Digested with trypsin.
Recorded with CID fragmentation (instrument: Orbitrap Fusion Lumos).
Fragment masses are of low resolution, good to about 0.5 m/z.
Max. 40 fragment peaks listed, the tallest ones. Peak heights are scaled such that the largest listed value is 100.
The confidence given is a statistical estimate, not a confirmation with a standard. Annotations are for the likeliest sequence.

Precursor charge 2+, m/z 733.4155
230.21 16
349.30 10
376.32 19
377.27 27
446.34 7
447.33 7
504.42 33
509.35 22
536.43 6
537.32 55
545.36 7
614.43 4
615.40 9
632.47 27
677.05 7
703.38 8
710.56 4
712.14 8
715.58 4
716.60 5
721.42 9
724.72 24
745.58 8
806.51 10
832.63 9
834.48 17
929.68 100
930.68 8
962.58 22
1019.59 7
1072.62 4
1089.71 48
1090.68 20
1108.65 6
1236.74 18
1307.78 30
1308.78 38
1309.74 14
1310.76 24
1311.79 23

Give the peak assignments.
929.68: y7
537.32: b2
1089.71: y8
504.42: y3
632.47: y4
377.27: b1
724.72: p-H2O 2+
962.58: b6
509.35: a2
1090.68: b8
376.32: y1
834.48: b5
349.30: a1
806.51: a5
615.40: y4-NH3
832.63: y6
721.42: b4
930.68: y7 isotope
745.58: y5
703.38: b4-H2O
545.36: y8 2+
1019.59: b7
536.43: y8-H2O 2+
614.43: y4-H2O

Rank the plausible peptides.
[TMT6plex]-FC[Carbamidomethyl]PSIQGAK[TMT6plex] (secure)